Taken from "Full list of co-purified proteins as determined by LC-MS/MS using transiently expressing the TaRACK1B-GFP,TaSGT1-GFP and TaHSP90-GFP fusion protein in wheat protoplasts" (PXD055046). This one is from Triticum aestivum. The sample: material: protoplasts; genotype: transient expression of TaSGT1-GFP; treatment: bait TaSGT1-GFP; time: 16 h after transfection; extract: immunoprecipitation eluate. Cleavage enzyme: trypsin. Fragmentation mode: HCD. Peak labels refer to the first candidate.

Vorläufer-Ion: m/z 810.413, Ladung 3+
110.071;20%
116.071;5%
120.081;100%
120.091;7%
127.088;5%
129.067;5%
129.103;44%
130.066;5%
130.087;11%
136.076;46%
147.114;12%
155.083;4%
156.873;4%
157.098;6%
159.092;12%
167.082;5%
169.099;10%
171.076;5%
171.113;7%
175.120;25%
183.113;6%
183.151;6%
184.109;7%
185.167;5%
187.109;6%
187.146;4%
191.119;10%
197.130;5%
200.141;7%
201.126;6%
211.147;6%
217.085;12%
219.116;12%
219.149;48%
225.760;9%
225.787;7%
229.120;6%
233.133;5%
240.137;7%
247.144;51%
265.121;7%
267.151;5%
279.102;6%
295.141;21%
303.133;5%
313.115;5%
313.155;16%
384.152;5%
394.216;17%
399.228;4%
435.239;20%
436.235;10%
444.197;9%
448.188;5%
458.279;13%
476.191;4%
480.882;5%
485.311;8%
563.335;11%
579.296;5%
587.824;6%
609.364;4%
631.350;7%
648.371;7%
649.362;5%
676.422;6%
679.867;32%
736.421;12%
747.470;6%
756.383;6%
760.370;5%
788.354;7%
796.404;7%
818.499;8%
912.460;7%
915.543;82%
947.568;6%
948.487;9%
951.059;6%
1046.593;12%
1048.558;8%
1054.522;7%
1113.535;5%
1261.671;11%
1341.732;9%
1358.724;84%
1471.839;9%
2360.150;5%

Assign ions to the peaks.
175.120 = y1, 435.239 = y3, 563.335 = y4, 676.422 = y5, 747.470 = y6, 818.499 = y7, 915.543 = y8, 458.279 = y8(2+), 1046.593 = y9, 587.824 = y10(2+), 1261.671 = y11, 631.350 = y11(2+), 1358.724 = y12, 679.867 = y12(2+), 1471.839 = y13, 736.421 = y13(2+), 247.144 = b2, 394.216 = b3, 579.296 = b5, 1341.732 = y12-NH3, 219.149 = a2, 169.099 = int(PA), 183.151 = int(LP-CO), 191.119 = int(FA-CO), 211.147 = int(LP), 217.085 = int(DT), 219.116 = int(FA), 240.137 = int(PAA), 265.121 = int(TY), 295.141 = int(PSQ-H2O), 313.155 = int(PSQ), 444.197 = int(PSQM), 448.188 = int(FAND), 120.081 = immonium F, 136.076 = immonium Y

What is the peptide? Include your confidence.
- VFFANDTYLPSQMPAALKPYR (prob. 99%)

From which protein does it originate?
Lipoxygenase (Lox1, C6K7G4), residues 157 to 177 (not unique: other genes encoding it, 6).